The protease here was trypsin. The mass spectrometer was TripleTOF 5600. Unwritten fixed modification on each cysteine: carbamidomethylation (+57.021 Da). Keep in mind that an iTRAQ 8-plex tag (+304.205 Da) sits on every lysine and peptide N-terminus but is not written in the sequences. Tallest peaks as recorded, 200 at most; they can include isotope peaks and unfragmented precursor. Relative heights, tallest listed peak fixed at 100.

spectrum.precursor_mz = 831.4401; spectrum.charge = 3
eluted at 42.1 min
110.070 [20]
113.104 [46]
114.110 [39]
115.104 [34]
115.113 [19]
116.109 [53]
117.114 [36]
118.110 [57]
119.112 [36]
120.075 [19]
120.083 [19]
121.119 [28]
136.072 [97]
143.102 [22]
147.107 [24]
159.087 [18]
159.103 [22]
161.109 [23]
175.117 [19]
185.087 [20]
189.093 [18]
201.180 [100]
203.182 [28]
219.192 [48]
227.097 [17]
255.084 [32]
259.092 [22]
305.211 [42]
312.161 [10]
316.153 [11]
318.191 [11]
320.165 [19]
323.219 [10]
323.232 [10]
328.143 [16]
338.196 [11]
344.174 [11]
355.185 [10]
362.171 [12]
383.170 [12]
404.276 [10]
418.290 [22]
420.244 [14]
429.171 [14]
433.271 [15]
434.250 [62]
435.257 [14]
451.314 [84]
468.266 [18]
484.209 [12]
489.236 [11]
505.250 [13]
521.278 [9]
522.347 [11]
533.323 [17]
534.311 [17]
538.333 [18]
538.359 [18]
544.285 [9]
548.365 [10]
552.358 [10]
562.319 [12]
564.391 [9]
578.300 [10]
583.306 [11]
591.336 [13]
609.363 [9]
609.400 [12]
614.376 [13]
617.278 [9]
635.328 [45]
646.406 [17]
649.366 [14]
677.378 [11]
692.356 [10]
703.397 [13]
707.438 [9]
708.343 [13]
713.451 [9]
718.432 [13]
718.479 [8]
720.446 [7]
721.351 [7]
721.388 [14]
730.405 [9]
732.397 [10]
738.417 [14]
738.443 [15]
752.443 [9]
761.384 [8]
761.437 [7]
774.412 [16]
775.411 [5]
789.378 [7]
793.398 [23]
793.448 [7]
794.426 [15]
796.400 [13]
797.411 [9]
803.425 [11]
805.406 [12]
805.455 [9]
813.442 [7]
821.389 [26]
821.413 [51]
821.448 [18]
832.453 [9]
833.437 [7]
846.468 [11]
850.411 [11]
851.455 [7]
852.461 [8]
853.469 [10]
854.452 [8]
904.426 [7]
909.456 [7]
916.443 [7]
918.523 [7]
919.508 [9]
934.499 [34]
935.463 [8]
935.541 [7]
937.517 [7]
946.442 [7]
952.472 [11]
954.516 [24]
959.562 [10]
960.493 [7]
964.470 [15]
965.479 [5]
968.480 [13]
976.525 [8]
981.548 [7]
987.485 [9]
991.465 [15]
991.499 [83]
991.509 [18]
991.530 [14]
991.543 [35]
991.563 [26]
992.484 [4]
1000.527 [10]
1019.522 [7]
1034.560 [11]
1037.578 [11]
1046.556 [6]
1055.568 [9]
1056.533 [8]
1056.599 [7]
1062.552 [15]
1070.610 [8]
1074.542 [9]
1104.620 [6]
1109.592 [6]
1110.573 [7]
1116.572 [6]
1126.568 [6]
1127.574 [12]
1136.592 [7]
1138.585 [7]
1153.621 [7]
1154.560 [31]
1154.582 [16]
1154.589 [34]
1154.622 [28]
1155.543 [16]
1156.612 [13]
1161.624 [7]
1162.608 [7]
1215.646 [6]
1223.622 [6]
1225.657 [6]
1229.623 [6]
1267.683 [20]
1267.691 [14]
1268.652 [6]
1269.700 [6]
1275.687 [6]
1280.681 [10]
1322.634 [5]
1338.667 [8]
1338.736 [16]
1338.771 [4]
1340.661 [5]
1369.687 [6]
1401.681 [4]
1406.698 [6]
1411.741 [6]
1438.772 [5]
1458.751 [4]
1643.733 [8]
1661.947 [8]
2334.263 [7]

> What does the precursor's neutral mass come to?
Neutral mass = 3 × (m/z − 1.00728) = 2491.298 Da.

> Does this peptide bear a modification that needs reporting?
No, none to report.

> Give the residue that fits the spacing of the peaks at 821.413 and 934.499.
The gap amounts to 113.086; the matching residue is leucine or isoleucine (L/I) at residue mass 113.084.

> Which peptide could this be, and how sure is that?
- ESNWIGYIAVTTDEASK	0.99

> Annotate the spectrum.
451.314 is y1, 434.250 is b1, 118.110 is reporter, 116.109 is reporter, 821.413 is b4, 113.104 is reporter, 635.328 is b3, 114.110 is reporter, 117.114 is reporter, 119.112 is reporter, 934.499 is b5, 115.104 is reporter, 121.119 is reporter, 1154.622 is y8, 954.516 is y6, 1267.683 is b8, 115.113 is reporter, 538.359 is y2, 991.509 is b6, 1154.582 is b7, 1338.736 is y10, 738.443 is y4, 435.257 is b1 M+1, 609.400 is y3, 853.469 is y5, 1055.568 is y7, 1136.592 is b7-H2O, 1225.657 is y9